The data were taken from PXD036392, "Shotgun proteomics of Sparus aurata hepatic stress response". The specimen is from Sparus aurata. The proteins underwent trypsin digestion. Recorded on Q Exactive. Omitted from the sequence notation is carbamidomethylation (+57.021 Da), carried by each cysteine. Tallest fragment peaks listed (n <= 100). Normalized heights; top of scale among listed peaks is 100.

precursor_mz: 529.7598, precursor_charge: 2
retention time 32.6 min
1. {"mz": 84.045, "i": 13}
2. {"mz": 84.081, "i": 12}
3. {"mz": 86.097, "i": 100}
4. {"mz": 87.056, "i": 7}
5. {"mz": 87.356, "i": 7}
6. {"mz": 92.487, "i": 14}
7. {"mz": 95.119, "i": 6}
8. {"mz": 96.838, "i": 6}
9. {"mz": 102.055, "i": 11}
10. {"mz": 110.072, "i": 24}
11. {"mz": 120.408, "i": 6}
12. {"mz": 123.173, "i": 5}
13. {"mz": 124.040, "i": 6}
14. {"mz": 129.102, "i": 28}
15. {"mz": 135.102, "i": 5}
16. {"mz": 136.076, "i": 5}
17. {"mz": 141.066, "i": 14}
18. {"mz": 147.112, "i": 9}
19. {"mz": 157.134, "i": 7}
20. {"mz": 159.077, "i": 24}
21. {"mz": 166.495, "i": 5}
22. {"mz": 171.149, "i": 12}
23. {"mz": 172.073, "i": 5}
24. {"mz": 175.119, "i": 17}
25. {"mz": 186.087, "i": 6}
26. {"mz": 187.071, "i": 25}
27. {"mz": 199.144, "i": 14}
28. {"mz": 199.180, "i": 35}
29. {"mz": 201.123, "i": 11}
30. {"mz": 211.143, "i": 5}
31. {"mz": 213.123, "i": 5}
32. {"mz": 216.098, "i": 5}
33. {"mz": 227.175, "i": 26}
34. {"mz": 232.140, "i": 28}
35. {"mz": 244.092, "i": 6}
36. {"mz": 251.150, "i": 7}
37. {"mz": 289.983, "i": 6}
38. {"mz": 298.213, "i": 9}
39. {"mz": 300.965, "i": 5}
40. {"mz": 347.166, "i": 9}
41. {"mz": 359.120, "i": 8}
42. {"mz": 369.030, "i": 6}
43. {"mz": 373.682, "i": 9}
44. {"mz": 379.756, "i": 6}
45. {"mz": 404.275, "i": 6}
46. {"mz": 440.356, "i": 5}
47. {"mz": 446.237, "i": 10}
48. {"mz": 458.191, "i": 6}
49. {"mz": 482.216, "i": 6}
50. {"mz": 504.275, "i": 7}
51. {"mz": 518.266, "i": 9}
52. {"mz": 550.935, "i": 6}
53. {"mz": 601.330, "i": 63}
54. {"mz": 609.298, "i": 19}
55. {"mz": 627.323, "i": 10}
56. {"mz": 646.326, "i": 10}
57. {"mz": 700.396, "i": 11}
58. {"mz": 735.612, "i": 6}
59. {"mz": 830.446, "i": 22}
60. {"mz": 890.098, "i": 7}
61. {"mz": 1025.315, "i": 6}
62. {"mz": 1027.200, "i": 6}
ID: GEGDVPESIR, probability 99%
Formula: C43H71N13O18
Calculated mass: 1057.5040 Da
Explained intensity: 37%
Bond coverage: 6 of 9
Protein match: UDP-glucose 4-epimerase (GALE, A0A671YU19)
Peak annotations: {"imm(E-H2O)": 84.045, "imm(L/I)": 86.097, "imm(E)": 102.055, "a2": 159.077, "y1": 175.119, "b2": 187.071, "a3": 216.098, "b3": 244.092, "b4": 359.120, "b5": 458.191, "y4": 504.275, "y5": 601.330, "y6": 700.396}